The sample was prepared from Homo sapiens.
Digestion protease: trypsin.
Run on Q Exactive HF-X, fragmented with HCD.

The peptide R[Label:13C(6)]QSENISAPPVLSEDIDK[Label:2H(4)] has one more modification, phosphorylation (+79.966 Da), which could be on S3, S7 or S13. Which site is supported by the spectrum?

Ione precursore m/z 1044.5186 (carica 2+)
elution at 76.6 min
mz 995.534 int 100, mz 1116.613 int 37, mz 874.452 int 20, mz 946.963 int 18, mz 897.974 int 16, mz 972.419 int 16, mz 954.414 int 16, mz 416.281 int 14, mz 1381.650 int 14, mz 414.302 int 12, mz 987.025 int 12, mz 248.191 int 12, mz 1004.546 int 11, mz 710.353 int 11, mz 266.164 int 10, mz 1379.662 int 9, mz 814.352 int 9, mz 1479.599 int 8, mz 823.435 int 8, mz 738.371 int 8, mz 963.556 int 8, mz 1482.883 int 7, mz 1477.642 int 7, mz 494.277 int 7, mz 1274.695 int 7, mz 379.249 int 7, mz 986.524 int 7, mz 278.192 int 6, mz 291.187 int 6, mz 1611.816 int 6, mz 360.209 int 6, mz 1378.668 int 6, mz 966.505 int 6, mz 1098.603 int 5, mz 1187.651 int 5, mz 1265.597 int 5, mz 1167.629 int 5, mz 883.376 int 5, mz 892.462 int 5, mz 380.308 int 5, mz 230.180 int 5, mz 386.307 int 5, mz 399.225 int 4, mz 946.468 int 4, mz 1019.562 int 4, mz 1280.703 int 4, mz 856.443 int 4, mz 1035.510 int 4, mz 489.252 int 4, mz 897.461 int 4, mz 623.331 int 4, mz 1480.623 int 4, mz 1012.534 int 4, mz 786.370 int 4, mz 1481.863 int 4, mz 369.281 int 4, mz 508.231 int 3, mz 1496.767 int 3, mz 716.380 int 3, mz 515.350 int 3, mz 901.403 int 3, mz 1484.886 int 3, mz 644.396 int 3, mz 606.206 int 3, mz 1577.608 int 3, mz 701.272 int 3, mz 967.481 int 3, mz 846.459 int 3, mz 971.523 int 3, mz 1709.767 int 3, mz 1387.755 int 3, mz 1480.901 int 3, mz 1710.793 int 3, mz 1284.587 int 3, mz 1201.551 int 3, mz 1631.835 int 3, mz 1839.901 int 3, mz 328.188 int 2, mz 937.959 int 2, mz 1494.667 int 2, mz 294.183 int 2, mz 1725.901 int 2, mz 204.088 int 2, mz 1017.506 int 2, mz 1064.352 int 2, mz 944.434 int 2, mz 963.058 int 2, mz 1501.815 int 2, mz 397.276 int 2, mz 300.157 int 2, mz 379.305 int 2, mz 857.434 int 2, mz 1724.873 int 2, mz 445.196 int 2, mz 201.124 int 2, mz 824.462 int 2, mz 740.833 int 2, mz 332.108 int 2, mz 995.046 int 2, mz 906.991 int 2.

When tested against b5 at 701.272, b6 at 814.352 and y12 at 1274.695, the placement at S3 holds and the placement at S7 does not. When tested against y6 at 710.353, b8 at 972.419 and y10 at 1116.613, the placement at S3 holds and the placement at S13 does not. S3 is the site: R[Label:13C(6)]QS[Phospho]ENISAPPVLSEDIDK[Label:2H(4)].

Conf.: 0.99
Fragment ions:
- y2, 266.164
- y3, 379.249
- y4, 494.277
- y6, 710.353
- y7, 823.435
- y9, 1019.562
- y10, 1116.613
- y11, 1187.651
- y12, 1274.695
- y13, 1387.755
- y14, 1501.815
- b2, 291.187
- b5, 701.272
- b6, 814.352
- b7, 901.403
- b8, 972.419
- b11, 1265.597
- b12, 1378.668
- b15, 1709.767
- y10-H2O, 1098.603
- b3-H3PO4, 360.209
- b4-H3PO4, 489.252
- b6-H3PO4, 716.380
- b7-H2O, 883.376
- b8-H3PO4, 874.452
- b8-H2O, 954.414
- b11-H3PO4, 1167.629
- b12-H3PO4, 1280.703
- b14-H3PO4, 1496.767
- b15-H3PO4, 1611.816
- b16-H3PO4, 1724.873
- b17-H3PO4, 1839.901
- a8, 944.434
- precursor-H3PO4++, 995.534
- precursor-H2O++, 1035.510
- int(IS), 201.124
- int(PPV), 294.183
- int(SED), 332.108
- int(LSED), 445.196
- b12 13C, 1379.662